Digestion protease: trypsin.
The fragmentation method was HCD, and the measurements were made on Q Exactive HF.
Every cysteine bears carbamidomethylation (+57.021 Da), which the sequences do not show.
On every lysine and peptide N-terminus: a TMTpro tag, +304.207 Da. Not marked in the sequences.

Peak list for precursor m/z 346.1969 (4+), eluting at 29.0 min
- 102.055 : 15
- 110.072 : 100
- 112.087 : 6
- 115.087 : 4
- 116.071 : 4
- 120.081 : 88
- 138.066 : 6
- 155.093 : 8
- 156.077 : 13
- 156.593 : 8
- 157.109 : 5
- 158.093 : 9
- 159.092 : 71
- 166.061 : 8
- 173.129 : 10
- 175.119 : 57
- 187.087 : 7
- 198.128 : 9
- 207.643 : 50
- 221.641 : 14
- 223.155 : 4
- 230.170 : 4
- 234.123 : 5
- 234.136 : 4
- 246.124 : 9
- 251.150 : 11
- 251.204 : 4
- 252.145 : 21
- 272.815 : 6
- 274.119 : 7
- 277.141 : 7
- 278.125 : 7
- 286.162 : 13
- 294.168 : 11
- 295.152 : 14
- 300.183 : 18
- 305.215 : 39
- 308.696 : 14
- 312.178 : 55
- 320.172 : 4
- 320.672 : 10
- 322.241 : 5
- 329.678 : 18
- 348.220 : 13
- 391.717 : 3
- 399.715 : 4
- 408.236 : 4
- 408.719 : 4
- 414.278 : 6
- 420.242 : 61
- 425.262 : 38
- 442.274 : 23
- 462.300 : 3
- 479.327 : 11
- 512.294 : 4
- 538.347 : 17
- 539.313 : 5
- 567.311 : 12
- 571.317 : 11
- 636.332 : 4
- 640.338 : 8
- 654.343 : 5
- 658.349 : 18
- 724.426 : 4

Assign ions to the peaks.
y1+ +R (175.119), y2+ +H (312.178), y2++ (156.593), y3+ +L (425.262), y4+ +L (538.347), y5+ +W (724.426), b1+ +H (442.274), b1++ (221.641), b2+ +E (571.317), b2++ (286.162), b3+ +S (658.349), b3++ (329.678), y1-H2O+ (157.109), y1-NH3+ (158.093), y2-H2O+ (294.168), y2-NH3+ (295.152), y3-NH3+ (408.236), b3-H2O+ (640.338), b3-H2O++ (320.672), a1+ (414.278), int. LH-CO (223.155), int. SW-CO (246.124), int. LH (251.150), int. SW (274.119), immonium E (102.055), immonium H (110.072), immonium R-NH3 (112.087), immonium W (159.092), intact tag (305.215)

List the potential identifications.
1. HESWLLHR (99%)

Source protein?
Deoxycytidine kinase (DCK, P27707), residues 212 to 219.